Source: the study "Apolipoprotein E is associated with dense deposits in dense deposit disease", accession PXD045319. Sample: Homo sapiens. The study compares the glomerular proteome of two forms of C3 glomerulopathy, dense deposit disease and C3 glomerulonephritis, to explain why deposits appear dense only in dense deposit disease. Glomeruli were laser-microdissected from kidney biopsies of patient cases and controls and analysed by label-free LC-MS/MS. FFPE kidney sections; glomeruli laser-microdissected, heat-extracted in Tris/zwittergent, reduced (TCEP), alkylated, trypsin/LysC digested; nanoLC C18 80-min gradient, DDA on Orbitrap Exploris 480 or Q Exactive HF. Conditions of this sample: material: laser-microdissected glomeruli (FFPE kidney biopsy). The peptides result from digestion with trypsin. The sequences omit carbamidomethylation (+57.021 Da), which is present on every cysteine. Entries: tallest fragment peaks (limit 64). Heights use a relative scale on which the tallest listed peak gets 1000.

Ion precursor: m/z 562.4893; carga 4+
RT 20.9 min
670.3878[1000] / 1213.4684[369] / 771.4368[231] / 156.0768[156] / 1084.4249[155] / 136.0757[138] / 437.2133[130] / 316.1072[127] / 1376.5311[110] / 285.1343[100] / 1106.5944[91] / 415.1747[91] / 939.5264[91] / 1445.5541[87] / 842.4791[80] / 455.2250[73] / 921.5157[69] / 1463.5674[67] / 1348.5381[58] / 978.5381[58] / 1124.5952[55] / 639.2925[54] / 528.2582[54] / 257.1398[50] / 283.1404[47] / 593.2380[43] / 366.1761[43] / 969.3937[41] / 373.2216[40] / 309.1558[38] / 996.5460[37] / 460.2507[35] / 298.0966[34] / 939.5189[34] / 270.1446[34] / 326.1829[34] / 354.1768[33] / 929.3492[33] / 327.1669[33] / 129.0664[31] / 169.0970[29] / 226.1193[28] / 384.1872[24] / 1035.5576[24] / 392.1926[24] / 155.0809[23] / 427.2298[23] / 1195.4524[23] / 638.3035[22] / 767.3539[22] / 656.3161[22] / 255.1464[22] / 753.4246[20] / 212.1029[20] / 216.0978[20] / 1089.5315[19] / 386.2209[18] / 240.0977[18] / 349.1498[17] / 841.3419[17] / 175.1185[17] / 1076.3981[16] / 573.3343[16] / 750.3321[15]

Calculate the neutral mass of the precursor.
The value is 2245.928 Da, the product of (m/z − 1.00728) and 4.

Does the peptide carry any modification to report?
No modification to report.

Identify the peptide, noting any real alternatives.
HFATSCHQDEYSQQIVCH (99%)

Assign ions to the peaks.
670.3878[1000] unassigned / 1213.4684[369] b10 / 771.4368[231] unassigned / 156.0768[156] y1 / 1084.4249[155] b9 / 136.0757[138] immonium Y / 437.2133[130] unassigned / 316.1072[127] y2 / 1376.5311[110] b11 / 285.1343[100] b2 / 1106.5944[91] unassigned / 415.1747[91] y3 / 939.5264[91] unassigned / 1445.5541[87] b12-H2O / 842.4791[80] unassigned / 455.2250[73] unassigned / 921.5157[69] unassigned / 1463.5674[67] b12 / 1348.5381[58] a11 / 978.5381[58] unassigned / 1124.5952[55] unassigned / 639.2925[54] y5-NH3 / 528.2582[54] y4 / 257.1398[50] a2 / 283.1404[47] unassigned / 593.2380[43] unassigned / 366.1761[43] unassigned / 969.3937[41] b8 / 373.2216[40] unassigned / 309.1558[38] unassigned / 996.5460[37] unassigned / 460.2507[35] unassigned / 298.0966[34] y2-H2O / 939.5189[34] unassigned / 270.1446[34] unassigned / 326.1829[34] unassigned / 354.1768[33] unassigned / 929.3492[33] unassigned / 327.1669[33] unassigned / 129.0664[31] unassigned / 169.0970[29] unassigned / 226.1193[28] unassigned / 384.1872[24] unassigned / 1035.5576[24] unassigned / 392.1926[24] unassigned / 155.0809[23] unassigned / 427.2298[23] unassigned / 1195.4524[23] b10-H2O / 638.3035[22] unassigned / 767.3539[22] y6-NH3 / 656.3161[22] y5 / 255.1464[22] unassigned / 753.4246[20] unassigned / 212.1029[20] unassigned / 216.0978[20] unassigned / 1089.5315[19] unassigned / 386.2209[18] unassigned / 240.0977[18] unassigned / 349.1498[17] unassigned / 841.3419[17] b7 / 175.1185[17] unassigned / 1076.3981[16] unassigned / 573.3343[16] unassigned / 750.3321[15] unassigned

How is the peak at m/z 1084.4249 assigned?
m/z 1084.4249 is b9: the first 9 residues (HFATSCHQD), charge 1+.